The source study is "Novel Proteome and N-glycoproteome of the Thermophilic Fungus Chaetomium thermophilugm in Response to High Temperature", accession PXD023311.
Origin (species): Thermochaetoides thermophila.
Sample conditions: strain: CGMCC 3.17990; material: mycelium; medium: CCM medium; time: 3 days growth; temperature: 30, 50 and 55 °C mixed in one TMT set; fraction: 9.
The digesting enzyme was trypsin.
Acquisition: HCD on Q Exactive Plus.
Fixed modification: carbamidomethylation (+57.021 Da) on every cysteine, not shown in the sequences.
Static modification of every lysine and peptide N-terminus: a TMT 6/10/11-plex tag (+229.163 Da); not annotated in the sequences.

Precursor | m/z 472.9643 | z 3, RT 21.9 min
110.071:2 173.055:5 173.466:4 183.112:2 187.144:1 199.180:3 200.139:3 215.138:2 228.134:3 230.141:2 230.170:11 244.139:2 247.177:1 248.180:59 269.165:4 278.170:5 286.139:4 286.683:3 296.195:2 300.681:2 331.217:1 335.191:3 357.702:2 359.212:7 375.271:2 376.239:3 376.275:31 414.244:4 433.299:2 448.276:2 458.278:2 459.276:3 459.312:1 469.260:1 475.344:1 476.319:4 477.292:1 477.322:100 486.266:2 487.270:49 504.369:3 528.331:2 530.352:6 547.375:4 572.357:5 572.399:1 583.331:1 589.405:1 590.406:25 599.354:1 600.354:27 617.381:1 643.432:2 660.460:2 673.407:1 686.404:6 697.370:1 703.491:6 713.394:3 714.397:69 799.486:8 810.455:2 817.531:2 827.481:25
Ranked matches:
- EQINLITK (0.99)
Chemical formula: C58[13C]8H115N13[15N]2O18; Mass error: -3.0 ppm; Bond coverage: 7 of 7; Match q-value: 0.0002; From protein: Uncharacterized protein (CTHT_0054070, G0SBM1); Residues: 148-155; Organism: Chaetomium thermophilum; Neutral mass: 1415.871 Da
Fragment matches:
m/z 187.144: internal IT-CO
m/z 200.139: internal IN-CO
m/z 215.138: internal IT
m/z 228.134: internal IN
m/z 230.170: whole tag
m/z 331.217: a_1+
m/z 359.212: b_1+
m/z 376.275: y_1+
m/z 459.276: a_2+
m/z 459.312: y_2-H2O+
m/z 469.260: b_2-H2O+
m/z 477.322: y_2+
m/z 487.270: b_2+
m/z 572.357: a_3+
m/z 572.399: y_3-H2O+
m/z 583.331: b_3-NH3+
m/z 590.406: y_3+
m/z 600.354: b_3+
m/z 686.404: a_4+
m/z 697.370: b_4-NH3+
m/z 703.491: y_4+
m/z 714.397: b_4+
m/z 799.486: a_5+
m/z 810.455: b_5-NH3+
m/z 817.531: y_5+
m/z 827.481: b_5+